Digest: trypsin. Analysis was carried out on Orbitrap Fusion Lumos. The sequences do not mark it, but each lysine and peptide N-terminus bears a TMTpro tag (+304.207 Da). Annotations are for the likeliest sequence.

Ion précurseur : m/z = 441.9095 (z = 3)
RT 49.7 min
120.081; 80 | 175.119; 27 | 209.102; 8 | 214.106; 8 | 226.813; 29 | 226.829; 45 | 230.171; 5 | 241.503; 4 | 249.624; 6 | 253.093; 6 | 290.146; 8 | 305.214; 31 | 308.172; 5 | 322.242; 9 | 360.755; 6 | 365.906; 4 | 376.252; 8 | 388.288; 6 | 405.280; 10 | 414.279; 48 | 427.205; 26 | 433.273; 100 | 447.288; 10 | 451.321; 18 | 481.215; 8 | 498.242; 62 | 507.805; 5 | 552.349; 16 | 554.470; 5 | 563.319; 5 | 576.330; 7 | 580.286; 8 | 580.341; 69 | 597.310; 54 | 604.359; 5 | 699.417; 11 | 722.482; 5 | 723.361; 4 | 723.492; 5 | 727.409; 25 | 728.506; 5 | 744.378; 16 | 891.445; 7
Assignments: 175.119: y1, 290.146: y2, 427.205: y3, 214.106: y3^2+, 498.242: y4, 249.624: y4^2+, 597.310: y5, 744.378: y6, 891.445: y7, 433.273: b1, 580.341: b2, 727.409: b3, 481.215: y4-NH3, 580.286: y5-NH3, 563.319: b2-NH3, 405.280: a1, 552.349: a2, 699.417: a3, 209.102: AH internal, 253.093: HD internal, 308.172: VAH internal, 120.081: imm(F), 305.214: intact tag
Possible peptides: {"QFFVAHDR": "near certain"}
Modified residues: only the fixed ones
Molecular formula: C55[13C]7H91N15[15N]2O15
Calculated monoisotopic mass: 1322.7056 Da
Cleavages seen: 7 of 7